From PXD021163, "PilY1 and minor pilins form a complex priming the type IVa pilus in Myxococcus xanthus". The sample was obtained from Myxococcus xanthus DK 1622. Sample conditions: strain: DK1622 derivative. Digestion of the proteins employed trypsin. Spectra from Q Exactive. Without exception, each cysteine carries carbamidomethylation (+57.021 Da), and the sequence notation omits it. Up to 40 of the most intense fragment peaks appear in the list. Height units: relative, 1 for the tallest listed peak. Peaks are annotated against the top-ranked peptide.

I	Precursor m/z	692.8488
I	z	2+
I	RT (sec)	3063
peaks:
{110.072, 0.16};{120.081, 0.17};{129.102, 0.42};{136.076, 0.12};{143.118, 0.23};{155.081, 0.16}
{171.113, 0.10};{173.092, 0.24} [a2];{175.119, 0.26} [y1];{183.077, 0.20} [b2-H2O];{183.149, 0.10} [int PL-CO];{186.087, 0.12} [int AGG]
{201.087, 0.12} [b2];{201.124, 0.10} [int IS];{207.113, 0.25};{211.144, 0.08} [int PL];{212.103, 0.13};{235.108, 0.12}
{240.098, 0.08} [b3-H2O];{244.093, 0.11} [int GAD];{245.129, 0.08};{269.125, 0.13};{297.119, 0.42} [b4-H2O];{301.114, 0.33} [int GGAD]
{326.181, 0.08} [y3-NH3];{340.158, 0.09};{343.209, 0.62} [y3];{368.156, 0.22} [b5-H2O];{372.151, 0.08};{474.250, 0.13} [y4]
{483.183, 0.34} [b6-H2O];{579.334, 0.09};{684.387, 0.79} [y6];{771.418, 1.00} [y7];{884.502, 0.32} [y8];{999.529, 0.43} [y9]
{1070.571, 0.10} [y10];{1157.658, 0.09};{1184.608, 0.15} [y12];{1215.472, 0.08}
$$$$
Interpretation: EAGGADISPLMPAR
Conf.: 99%
Modifications: none; Mass error: +1.0 ppm; Intensity explained: 72%; Backbone bonds with an ion: 9 of 13; Protein match: Carboxypeptidase Q (MXAN_0100, Q1DG40); Species: Myxococcus xanthus; Residues the ladder does not order: E1-A2, P9-L10, P12-A13